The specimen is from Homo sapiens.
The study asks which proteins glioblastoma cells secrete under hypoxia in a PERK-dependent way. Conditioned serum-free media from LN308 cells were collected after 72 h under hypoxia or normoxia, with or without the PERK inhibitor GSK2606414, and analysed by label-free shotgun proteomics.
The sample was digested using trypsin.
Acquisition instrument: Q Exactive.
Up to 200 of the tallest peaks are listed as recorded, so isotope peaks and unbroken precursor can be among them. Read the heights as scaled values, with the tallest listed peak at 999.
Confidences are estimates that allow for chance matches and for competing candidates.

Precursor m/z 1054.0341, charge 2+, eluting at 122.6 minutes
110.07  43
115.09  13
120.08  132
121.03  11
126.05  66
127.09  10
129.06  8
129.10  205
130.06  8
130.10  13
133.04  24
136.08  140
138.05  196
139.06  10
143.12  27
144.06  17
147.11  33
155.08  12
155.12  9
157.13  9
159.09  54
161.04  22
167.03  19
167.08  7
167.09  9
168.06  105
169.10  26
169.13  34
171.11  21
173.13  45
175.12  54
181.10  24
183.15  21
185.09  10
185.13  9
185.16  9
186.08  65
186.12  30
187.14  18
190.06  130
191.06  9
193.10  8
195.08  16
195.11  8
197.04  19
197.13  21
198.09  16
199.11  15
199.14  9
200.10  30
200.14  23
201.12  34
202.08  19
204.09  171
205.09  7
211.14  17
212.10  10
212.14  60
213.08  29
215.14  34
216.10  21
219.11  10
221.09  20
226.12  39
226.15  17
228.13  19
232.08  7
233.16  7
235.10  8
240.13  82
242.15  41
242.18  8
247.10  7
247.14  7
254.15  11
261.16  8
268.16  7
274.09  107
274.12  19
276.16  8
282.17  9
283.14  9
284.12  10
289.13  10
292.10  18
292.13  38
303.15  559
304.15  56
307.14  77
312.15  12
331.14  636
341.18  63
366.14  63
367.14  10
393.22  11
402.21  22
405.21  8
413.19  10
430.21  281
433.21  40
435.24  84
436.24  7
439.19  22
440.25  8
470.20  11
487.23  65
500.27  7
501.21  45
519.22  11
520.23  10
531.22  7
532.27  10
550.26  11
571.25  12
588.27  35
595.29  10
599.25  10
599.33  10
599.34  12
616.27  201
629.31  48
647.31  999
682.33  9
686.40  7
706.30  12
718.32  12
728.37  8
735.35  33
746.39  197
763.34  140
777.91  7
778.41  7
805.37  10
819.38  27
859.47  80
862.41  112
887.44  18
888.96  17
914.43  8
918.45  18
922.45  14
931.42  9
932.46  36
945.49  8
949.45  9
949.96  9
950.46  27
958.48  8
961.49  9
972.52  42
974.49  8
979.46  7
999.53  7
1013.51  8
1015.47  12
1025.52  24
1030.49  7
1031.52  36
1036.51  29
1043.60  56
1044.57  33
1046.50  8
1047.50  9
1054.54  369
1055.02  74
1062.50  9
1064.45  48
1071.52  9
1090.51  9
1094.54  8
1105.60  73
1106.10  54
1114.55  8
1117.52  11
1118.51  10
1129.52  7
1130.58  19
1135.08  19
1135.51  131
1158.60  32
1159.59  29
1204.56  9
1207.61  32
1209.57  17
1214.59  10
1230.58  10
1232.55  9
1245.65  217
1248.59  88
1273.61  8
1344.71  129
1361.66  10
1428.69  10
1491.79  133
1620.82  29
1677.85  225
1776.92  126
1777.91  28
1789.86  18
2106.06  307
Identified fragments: 147.11 is y1 +K, 307.14 is y2 +C(cam), 435.24 is y3 +K, 550.26 is y4 +D, 647.31 is y5 +P, 746.39 is y6 +V, 859.47 is y7 +L, 1043.60 is y9 +AL, 1158.60 is y10 +D, 1245.65 is y11 +S, 1344.71 is y12 +V, 1491.79 is y13 +F, 1620.82 is y14 +E, 1677.85 is y15 +G, 1776.92 is y16 +V, 888.96 is y16 2+, 331.14 is b2 +(cam)-C(cam)L, 430.21 is b3 +V, 487.23 is b4 +G, 616.27 is b5 +E, 763.34 is b6 +F, 862.41 is b7 +V, 949.45 is b8 +S, 1064.45 is b9 +D, 1135.51 is b10 +A, 1248.59 is b11 +L, 1361.66 is b12 +L, 129.10 is y1-H2O, 289.13 is y2-H2O, 629.31 is y5-H2O, 728.37 is y6-H2O, 931.42 is b8-H2O, 1230.58 is b11-H2O, 190.06 is a1, 303.15 is a2, 402.21 is a3, 588.27 is a5, 735.35 is a6, 157.13 is int. AL-CO, 169.13 is int. VP-CO, 185.09 is int. PD-CO, 185.13 is int. AL, 197.13 is int. VP, 213.08 is int. PD, 247.14 is int. FV, 312.15 is int. VPD, 341.18 is int. PDK, 433.21 is int. VGEF, 440.25 is int. VPDK, 501.21 is int. PDKC(cam), 120.08 is immonium F, 133.04 is immonium C(cam), 130.10 is y1-H2O 13C, 191.06 is a1 13C, 304.15 is a2 13C, 436.24 is y3 13C, 1777.91 is y16 13C
Suggested sequence: (cam)-C(cam)LVGEFVSDALLVPDKC(cam)K
Reliability: 75%